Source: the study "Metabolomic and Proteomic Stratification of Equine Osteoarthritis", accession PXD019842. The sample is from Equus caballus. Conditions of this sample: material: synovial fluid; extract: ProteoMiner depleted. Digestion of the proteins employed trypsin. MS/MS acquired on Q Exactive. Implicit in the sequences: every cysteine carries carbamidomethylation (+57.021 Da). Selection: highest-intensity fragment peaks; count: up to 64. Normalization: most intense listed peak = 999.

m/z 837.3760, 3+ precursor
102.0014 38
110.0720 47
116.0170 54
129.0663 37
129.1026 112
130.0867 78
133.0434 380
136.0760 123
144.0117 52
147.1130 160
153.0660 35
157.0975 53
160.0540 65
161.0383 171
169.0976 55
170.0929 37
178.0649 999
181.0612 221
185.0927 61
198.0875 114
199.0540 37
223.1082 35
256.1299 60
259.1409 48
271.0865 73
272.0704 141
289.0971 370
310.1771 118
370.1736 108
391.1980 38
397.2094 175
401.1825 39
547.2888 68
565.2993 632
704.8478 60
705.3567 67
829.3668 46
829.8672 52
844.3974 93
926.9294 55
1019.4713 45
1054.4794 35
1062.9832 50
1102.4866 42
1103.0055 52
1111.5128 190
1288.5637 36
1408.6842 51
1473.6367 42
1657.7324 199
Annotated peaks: y5+ (565.2993), a1+ (133.0434), b2+ (289.0971), y19++ (1111.5128), y3+ (397.2094), y1+ (147.1130), b2-NH3+ (272.0704), imm(Y) (136.0760), y2+ (310.1771), y1-H2O+ (129.1026), QPSG internal (370.1736), y1-NH3+ (130.0867), b2-H2O+ (271.0865), y5-H2O+ (547.2888), PS internal (185.0927), PAS internal (256.1299), y12++ (704.8478), PA internal (169.0976), y15++ (926.9294), PS-CO internal (157.0975), y19-NH3++ (1103.0055), y12+ (1408.6842), y18++ (1062.9832), y17++ (1019.4713), y18-NH3++ (1054.4794)
ID: CQPSGQWEEPRITCTDPASYK (90%)
PTMs: only the fixed ones
Molecular formula: C106H160N30O37S2
Theoretical neutral mass: 2509.1002 Da
Matched intensity: 56%
Backbone bonds with an ion: 9 of 20
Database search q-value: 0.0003
Protein match: Aggrecan core protein (ACAN, F7C3C6)
Protein's organism: Equus caballus
Measured neutral mass: 2509.106 Da
Residues the ladder does not order: C1-Q2, G5-Q6, W7-E9, P10-D16, P17-A18